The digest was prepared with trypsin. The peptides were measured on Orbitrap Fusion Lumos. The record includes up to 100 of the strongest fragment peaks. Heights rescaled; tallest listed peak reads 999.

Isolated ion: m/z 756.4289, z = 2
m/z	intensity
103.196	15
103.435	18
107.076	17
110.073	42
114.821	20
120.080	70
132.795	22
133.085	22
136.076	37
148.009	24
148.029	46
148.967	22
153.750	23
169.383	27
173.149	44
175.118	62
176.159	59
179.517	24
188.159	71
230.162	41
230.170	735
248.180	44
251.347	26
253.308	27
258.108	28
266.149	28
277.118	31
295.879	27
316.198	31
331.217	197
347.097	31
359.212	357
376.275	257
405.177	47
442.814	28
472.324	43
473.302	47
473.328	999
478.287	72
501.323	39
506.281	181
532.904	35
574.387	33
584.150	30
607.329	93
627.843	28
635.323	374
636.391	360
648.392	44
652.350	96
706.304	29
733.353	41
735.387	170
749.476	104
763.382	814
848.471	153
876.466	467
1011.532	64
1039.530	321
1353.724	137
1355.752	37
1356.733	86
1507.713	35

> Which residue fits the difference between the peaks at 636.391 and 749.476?
Taking the difference yields 113.085, in agreement with leucine or isoleucine (L/I), residue mass 113.084.

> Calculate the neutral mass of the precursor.
The m/z less the proton mass (1.00728), all multiplied by 2, is 1510.843 Da.

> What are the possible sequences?
[TMT6plex]-EFEQIYPK[TMT6plex]
Confidence in the match: almost certain

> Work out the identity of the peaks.
- 473.33: y2+
- 763.38: b4+
- 230.17: tag ion
- 876.47: b5+
- 635.32: b3+
- 636.39: y3+
- 359.21: b1+
- 1039.53: b6+
- 376.28: y1+
- 331.22: a1+
- 506.28: b2+
- 735.39: a4+
- 848.47: a5+
- 749.48: y4+
- 607.33: a3+
- 478.29: a2+
- 120.08: imm(F)
- 1011.53: a6+
- 405.18: internal FEQ
- 136.08: imm(Y)
- 277.12: internal FE
- 258.11: internal EQ

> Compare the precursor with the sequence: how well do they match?
The m/z calculates to 756.4291, so the error is -0.3 ppm.

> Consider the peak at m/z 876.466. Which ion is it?
The ion b5+ accounts for m/z 876.466: the first 5 residues (EFEQI), charge 1+.

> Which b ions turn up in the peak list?
b1, b2, b3, b4, b5 and b6.

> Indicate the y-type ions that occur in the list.
y1, y2, y3 and y4.